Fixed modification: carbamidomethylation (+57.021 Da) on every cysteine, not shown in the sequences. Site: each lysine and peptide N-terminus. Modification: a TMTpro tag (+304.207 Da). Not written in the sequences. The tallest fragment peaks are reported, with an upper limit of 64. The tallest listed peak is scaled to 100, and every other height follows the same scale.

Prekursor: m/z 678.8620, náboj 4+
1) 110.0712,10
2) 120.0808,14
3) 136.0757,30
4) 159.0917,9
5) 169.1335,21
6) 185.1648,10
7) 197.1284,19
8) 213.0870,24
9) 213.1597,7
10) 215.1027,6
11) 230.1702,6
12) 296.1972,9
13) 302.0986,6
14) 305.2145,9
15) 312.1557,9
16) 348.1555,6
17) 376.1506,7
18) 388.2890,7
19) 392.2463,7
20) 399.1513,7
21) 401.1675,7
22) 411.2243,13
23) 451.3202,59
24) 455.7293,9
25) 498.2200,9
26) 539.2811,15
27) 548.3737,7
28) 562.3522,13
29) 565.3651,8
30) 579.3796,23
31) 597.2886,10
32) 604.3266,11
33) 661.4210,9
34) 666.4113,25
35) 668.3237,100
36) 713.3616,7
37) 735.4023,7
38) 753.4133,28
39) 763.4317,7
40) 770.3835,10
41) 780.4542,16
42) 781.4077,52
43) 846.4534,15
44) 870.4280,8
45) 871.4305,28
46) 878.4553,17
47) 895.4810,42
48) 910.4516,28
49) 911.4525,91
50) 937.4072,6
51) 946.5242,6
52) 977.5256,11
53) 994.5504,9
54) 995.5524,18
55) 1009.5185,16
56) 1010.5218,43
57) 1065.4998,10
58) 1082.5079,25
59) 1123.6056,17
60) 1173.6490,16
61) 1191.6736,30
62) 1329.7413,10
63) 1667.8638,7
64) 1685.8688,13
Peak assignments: int. PV-CO = 169.1335 | int. VL-CO = 185.1648 | int. PV = 197.1284 | int. DP = 213.0870 | int. VL = 213.1597 | int. VD = 215.1027 | int. PVV = 296.1972 | int. DAD = 302.0986 | whole tag = 305.2145 | int. DPV = 312.1557 | b1 = 392.2463 | int. DADP = 399.1513 | int. VDAD = 401.1675 | int. DPVV = 411.2243 | y1 = 451.3202 | b2 = 539.2811 | y2-NH3 = 562.3522 | y2 = 579.3796 | b3-CH4SO = 604.3266 | y3 = 666.4113 | b3 = 668.3237 | a4 = 753.4133 | y4-NH3 = 763.4317 | y4 = 780.4542 | b4 = 781.4077 | b5-CH4SO = 846.4534 | y5-NH3 = 878.4553 | y5 = 895.4810 | b5 = 910.4516 | y6-NH3 = 977.5256 | y6 = 994.5504 | b6 = 1009.5185 | y8-NH3 = 1173.6490
Best hit: SM(+15.99)EIEVLVDADPVVDNSQK
How sure: very strong
Mods: oxidation on M2
Calculated monoisotopic mass: 2711.4185 Da
Precursor error: +0.2 ppm
Intensity explained: 58%
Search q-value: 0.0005
Protein match: Cytosolic acyl coenzyme A thioester hydrolase (Acot7, Q64559)
Species: Rattus norvegicus
Precursor neutral mass: 2711.419 Da

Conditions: The material is from Rattus norvegicus. The sample: material: hippocampus; time: young adult (8 weeks old at start); tmt mix: ethanol gavage and water gavage rats; fraction: 13. Peptides were produced with trypsin as the protease. Instrument = Q Exactive HF.